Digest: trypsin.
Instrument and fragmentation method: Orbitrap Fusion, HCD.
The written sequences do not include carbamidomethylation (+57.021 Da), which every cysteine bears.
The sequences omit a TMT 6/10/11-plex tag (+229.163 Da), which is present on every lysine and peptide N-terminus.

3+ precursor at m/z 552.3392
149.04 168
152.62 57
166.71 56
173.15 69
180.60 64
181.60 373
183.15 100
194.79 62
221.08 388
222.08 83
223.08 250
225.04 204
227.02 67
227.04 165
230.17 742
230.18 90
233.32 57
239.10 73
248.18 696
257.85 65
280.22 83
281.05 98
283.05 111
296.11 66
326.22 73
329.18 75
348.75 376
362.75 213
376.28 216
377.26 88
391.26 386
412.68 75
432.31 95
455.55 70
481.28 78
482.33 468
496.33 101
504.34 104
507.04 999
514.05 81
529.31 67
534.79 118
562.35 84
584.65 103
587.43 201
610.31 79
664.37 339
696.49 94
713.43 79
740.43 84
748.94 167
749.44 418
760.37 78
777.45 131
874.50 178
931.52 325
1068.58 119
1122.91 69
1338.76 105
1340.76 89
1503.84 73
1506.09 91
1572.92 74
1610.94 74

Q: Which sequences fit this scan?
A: KHGPICQK
Confidence: very strong, 99%

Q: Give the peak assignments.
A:
230.17 → intact tag
362.75 → b2^2+
376.28 → y1
391.26 → b3^2+
496.33 → b5^2+
504.34 → y2
534.79 → y7^2+
587.43 → b1
664.37 → y3
696.49 → a2
777.45 → y4
874.50 → y5
931.52 → y6
1068.58 → y7

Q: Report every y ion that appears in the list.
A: y1, y2, y3, y4, y5, y6 and y7.